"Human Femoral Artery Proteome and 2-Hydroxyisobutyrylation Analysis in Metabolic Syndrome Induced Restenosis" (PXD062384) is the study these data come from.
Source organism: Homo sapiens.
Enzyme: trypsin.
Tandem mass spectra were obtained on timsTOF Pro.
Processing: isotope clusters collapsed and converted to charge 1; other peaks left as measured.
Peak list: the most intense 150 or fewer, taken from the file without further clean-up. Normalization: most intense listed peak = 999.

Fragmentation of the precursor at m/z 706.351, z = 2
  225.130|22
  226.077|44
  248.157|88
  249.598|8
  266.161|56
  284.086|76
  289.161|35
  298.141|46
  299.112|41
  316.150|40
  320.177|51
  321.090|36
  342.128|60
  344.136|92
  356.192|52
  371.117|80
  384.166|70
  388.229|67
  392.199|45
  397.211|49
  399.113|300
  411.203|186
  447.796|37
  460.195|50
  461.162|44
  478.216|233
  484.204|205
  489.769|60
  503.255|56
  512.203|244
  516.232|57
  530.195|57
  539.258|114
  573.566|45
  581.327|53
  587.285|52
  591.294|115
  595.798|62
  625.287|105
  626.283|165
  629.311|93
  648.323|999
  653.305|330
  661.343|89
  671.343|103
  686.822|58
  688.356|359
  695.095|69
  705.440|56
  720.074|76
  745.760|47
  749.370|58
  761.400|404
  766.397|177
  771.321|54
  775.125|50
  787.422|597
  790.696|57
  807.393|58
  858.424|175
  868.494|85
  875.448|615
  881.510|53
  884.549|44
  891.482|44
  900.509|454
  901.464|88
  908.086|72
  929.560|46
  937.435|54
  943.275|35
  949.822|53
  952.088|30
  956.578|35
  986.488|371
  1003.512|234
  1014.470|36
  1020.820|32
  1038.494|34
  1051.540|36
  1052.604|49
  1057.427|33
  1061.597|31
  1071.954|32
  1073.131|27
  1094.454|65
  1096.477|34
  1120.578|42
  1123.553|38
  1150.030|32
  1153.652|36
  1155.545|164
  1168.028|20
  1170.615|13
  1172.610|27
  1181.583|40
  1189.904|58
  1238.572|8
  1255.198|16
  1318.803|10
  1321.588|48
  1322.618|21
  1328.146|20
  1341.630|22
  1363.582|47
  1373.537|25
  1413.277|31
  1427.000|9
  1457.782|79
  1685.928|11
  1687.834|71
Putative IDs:
1. AN(-17.03)DDIIVNWVNR (70%)
Annotation: y6 787.42, y7 900.51, y5 688.36, b4 399.11, b5 512.20, a5 484.20, b6 625.29, b3 284.09, y3 388.23, b10 1123.55, y2 289.16